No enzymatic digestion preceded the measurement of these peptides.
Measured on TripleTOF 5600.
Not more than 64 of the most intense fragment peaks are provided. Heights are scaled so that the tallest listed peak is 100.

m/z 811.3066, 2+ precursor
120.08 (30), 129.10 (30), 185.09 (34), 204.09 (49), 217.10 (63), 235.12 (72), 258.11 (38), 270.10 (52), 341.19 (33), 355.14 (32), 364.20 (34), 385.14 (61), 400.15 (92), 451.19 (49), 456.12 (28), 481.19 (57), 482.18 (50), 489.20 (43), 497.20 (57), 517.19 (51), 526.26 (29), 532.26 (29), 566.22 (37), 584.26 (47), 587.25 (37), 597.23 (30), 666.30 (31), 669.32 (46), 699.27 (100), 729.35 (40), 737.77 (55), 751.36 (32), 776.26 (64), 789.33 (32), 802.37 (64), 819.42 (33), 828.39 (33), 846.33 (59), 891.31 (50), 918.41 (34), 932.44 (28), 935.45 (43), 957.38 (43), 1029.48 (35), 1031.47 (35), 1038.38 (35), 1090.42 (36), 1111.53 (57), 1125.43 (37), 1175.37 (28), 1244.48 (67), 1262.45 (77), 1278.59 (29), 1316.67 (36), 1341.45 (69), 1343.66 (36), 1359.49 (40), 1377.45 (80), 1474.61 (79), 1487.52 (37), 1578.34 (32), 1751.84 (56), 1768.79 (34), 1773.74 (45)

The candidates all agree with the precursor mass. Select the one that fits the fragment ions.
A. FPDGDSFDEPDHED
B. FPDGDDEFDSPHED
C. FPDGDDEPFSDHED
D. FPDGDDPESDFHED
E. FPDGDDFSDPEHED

The answer is B.

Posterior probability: 0.99
Interpreted peaks: 120.08 -> Imm-F, 385.14 -> internal PDGD, 400.15 -> y3, 451.19 -> internal SPHE, 497.20 -> y4, 566.22 -> y5-H2O, 699.27 -> y6, 737.77 -> y13++, 776.26 -> b7, 846.33 -> y7, 957.38 -> y8-H2O, 1038.38 -> b9, 1090.42 -> y9, 1125.43 -> b10, 1262.45 -> y11, 1341.45 -> b12-H2O, 1359.49 -> b12, 1377.45 -> y12